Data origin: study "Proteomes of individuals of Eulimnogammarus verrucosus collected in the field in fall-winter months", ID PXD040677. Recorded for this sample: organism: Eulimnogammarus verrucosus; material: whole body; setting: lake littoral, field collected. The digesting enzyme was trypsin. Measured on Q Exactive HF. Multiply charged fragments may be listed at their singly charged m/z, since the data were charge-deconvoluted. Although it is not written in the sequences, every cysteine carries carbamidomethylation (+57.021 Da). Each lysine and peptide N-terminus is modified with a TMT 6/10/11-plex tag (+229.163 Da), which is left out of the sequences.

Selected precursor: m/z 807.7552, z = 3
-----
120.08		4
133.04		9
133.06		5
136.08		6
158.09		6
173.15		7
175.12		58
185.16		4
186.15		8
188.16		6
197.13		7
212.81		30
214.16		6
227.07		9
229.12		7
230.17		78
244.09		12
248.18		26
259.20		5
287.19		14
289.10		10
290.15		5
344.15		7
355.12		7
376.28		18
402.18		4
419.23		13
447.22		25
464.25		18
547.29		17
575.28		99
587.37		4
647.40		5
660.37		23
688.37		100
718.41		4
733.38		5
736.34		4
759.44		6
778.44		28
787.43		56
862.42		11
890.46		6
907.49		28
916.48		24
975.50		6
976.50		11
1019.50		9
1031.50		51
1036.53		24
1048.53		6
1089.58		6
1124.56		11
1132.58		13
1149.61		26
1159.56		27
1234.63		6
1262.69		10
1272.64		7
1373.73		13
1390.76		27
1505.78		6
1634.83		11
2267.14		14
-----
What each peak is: none made
First choice: unidentified
Neutral mass: 2420.244 Da